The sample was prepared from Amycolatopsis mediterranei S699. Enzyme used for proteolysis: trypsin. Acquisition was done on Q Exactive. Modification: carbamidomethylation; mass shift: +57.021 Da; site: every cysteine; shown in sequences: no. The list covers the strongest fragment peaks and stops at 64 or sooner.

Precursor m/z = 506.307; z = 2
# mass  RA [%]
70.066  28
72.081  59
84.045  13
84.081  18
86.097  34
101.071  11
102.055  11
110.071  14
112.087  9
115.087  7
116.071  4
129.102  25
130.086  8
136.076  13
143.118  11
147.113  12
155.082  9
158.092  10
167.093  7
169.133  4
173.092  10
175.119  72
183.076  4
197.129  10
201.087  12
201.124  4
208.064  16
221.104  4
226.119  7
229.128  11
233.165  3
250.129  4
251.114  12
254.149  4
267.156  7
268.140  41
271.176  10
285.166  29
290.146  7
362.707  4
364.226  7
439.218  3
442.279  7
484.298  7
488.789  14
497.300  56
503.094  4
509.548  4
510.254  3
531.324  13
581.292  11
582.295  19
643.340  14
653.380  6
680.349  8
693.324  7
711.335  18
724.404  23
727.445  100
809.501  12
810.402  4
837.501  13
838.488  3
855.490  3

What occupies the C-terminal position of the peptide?
Arginine, symbol R.

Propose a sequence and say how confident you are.
QRPVTAALR
Confidence in the match: confident

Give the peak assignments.
imm(P): 70.066
imm(V): 72.081
imm(Q-17): 84.045
imm(L/I): 86.097
a1: 101.071
imm(R-17): 112.087
internal TA-18: 155.082
y1-17: 158.092
internal PV-28: 169.133
internal TA: 173.092
y1: 175.119
internal PV: 197.129
internal VT: 201.124
b2-18: 267.156
b2-17: 268.140
y2-17: 271.176
b2: 285.166
b7^2: 362.707
y7^2: 364.226
y8^2: 442.279
prec-18^2: 497.300
y5: 531.324
b6: 653.380
b7: 724.404
y7: 727.445
a8: 809.501
b8: 837.501

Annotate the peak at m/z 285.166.
The ion b2 gives the peak at m/z 285.166; it corresponds to the first 2 residues (QR), charge 1+.